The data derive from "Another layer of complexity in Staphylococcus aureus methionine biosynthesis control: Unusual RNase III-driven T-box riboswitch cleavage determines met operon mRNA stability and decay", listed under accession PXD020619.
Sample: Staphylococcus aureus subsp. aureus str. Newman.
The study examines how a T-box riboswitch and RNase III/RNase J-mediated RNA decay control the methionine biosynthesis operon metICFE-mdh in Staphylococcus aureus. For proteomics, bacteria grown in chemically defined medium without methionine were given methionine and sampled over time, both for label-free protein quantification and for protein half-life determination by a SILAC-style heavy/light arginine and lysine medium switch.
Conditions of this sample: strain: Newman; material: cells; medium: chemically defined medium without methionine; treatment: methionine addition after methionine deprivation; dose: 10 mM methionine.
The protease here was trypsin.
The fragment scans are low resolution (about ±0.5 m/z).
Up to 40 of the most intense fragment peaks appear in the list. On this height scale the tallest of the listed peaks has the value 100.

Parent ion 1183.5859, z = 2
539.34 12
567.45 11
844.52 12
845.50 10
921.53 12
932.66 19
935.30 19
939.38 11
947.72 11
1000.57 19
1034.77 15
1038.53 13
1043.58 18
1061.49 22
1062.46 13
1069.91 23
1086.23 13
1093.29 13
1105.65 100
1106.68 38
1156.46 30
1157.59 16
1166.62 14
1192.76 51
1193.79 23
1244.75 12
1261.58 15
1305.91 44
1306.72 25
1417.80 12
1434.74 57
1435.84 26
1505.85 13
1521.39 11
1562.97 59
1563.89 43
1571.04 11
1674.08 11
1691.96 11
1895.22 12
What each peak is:
y5	567.45
b9-NH3	844.52
b10	932.66
b11-H2O	1043.58
b11	1061.49
b11 iso1	1062.46
y20++	1069.91
y9	1105.65
y9 iso1	1106.68
b12-H2O	1156.46
y10	1192.76
y10 iso1	1193.79
b13	1261.58
y11	1305.91
y11 iso1	1306.72
y12-NH3	1417.80
y12	1434.74
y12 iso1	1435.84
y13	1505.85
y14	1562.97
y14 iso1	1563.89
y17	1895.22
Likeliest peptide: LDAGDGFQGAEISPYYDSLLVK(+8.01)
P(correct): 90%
PTMs: a heavy SILAC label on K22
Mass error: +0.1 ppm
Cleavages seen: 9 of 21
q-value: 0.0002
Protein: Pyruvate carboxylase (pycA, A0A0H3JRU9)
Precursor neutral mass: 2365.157 Da